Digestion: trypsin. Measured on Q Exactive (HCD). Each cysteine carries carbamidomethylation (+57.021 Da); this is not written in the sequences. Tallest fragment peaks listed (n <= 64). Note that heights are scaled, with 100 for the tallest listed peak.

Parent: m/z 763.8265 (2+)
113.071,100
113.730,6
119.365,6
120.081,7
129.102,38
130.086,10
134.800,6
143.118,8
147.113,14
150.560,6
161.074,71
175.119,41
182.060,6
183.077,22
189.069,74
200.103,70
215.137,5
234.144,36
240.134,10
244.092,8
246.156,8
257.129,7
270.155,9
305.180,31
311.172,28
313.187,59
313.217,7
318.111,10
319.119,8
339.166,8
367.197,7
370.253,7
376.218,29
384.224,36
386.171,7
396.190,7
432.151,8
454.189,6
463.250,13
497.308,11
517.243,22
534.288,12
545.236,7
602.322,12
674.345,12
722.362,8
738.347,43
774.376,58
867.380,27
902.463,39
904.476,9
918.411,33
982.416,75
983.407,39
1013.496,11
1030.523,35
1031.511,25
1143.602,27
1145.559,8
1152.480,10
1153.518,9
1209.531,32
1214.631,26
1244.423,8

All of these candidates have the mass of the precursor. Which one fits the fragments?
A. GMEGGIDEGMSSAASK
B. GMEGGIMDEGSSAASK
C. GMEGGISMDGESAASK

A, GMEGGIDEGMSSAASK.

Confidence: 99%
Annotation: 147.113 -> y1, 234.144 -> y2, 305.180 -> y3, 376.218 -> y4, 463.250 -> y5, 738.347 -> y8, 867.380 -> y9, 982.416 -> y10, 1209.531 -> y13, 189.069 -> b2, 318.111 -> b3, 432.151 -> b5, 545.236 -> b6, 129.102 -> y1-18, 130.086 -> y1-17, 161.074 -> a2, 517.243 -> a6, 244.092 -> internal EGG